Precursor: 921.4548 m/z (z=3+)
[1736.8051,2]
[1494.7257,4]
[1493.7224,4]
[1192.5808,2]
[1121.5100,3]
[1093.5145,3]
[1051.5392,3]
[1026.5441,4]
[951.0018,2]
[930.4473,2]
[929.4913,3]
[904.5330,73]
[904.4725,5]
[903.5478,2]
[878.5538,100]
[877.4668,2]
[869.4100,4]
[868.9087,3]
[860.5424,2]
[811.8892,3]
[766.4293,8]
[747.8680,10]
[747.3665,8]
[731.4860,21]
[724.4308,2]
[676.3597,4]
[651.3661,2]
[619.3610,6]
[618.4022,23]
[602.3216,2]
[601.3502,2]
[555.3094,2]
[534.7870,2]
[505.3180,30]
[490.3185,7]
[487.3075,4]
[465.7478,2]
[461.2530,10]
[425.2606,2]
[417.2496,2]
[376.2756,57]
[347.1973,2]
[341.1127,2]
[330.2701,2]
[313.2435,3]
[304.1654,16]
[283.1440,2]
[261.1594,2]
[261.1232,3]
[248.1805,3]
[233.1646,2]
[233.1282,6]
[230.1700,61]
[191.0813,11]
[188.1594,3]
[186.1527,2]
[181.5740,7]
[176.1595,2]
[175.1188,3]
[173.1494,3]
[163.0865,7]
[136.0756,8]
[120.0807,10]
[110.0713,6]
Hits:
1. (tmt)-SGYRIDFYFDENPYFENK(tmt) (prob. 99%)
Error: -0.1 ppm
Share of listed intensity explained: 38%
Cleavages seen: 11 of 17
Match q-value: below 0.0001
Taxon: Mus musculus
Observed mass: 2761.343 Da
Peak annotations: Imm-F (120.0807), Imm-Y (136.0756), tag ion (230.1700), b4++ (347.1973), y1+ (376.2756), b6++ (461.2530), y2+ (490.3185), b7++ (534.7870), y3-H2O+ (601.3502), y3+ (619.3610), b4-NH3+ (676.3597), b10++ (747.3665), b10++ isotope (747.8680), y4+ (766.4293), b11++ (811.8892), b12++ (868.9087), b12++ isotope (869.4100), b6-NH3+ (904.4725), y5+ (929.4913), y6+ (1026.5441), b7-NH3+ (1051.5392), b10+ (1493.7224), b10+ isotope (1494.7257), b12+ (1736.8051)

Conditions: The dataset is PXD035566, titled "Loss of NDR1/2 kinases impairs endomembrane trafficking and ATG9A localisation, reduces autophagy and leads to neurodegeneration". Organism of origin: Mus musculus. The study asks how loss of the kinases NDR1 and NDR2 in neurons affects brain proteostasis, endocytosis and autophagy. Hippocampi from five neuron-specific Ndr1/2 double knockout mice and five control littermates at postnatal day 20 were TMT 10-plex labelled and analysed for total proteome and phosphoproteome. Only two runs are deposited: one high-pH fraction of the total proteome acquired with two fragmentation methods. Conditions of this sample: strain: C57BL/6J background; material: hippocampus; time: postnatal day 20; extract: total proteome (phospho-enrichment flow-through), high-pH reversed-phase fraction; tmt mix: 5 control and 5 Ndr1/2 double knockout hippocampi; fraction: high-pH fraction 4. Proteins were proteolysed with trypsin. Spectra were acquired by HCD fragmentation; the instrument was Orbitrap Eclipse.